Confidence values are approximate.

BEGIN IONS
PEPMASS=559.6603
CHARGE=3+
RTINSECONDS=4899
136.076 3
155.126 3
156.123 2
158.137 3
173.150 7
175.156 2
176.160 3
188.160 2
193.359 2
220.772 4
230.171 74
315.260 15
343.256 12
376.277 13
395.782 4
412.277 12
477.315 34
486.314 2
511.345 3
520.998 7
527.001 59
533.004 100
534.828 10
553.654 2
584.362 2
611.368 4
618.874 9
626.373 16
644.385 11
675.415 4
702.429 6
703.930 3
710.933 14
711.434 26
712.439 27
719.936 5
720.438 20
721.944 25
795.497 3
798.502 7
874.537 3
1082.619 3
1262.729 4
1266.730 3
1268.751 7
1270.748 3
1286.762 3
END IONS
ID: [TMT6plex]-LS[Phospho]VDYGK[TMT6plex]K[TMT6plex]
Posterior probability: 99%
Formula: C65[13C]12H129N13[15N]3O22P
Theoretical neutral mass: 1675.9519 Da
Mass error: +4.3 ppm
Share of listed intensity explained: 46%
Backbone bonds with an ion: 6 of 7
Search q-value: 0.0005
Peak annotations:
376.277 → y1
395.782 → y3^2
477.315 → y4^2
534.828 → y5^2
584.362 → y6^2
343.256 → b1
618.874 → y7-H3PO4^2
412.277 → b2-H3PO4
511.345 → b3-H3PO4
626.373 → b4-H3PO4
315.260 → a1
527.001 → p-H3PO4^3
553.654 → p-H2O^3
136.076 → imm Y
230.171 → cleaved tag

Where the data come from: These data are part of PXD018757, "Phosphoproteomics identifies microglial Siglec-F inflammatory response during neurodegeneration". Derived from Mus musculus. Conditions of this sample: method: TMT labelled, phosphopeptide enrichment, LC-MS/MS. Digestion of the proteins employed trypsin. Acquired with HCD fragmentation.